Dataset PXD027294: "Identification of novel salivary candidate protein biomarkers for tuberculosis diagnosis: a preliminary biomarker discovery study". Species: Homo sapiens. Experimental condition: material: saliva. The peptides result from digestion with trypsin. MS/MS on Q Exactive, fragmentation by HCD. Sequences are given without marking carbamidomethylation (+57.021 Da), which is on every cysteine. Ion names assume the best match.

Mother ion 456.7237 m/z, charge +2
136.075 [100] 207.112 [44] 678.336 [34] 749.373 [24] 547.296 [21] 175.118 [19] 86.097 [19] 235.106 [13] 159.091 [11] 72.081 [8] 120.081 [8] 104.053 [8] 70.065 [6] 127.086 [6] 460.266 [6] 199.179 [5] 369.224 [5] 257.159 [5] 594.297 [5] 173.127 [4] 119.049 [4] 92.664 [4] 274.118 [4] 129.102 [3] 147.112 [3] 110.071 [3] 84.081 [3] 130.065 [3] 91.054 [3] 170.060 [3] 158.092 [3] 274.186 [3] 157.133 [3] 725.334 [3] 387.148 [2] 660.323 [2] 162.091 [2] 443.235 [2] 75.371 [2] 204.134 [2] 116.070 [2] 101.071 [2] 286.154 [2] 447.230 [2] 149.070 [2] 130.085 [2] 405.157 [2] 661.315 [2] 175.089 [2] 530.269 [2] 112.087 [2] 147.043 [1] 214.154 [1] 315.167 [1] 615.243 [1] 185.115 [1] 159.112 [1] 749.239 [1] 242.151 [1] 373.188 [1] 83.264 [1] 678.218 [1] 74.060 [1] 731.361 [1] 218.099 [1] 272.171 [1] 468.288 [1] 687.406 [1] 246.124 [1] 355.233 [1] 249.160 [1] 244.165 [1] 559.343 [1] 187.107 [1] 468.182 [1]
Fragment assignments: 72.081 (imm. V), 104.053 (imm. M), 112.087 (imm. R-NH3), 136.075 (imm. Y), 158.092 (y1-NH3), 159.091 (imm. W), 175.118 (y1), 207.112 (a2), 235.106 (b2), 246.124 (int(SW-CO)), 257.159 (y2-NH3), 274.118 (int(SW)), 274.186 (y2), 286.154 (int(WV)), 373.188 (int(SWV)), 387.148 (int(MSW-H2O)), 405.157 (int(MSW)), 443.235 (y3-NH3), 460.266 (y3), 530.269 (y4-NH3), 547.296 (y4), 660.323 (y5-H2O), 661.315 (y5-NH3), 678.336 (y5), 731.361 (y6-H2O), 749.373 (y6)
Interpretation: YAMSWVR
How sure: secure
Mods: none; Elemental formula: C42H61N11O10S; Monoisotopic mass: 911.4324 Da; Error: +0.5 ppm; Explained intensity: 70%; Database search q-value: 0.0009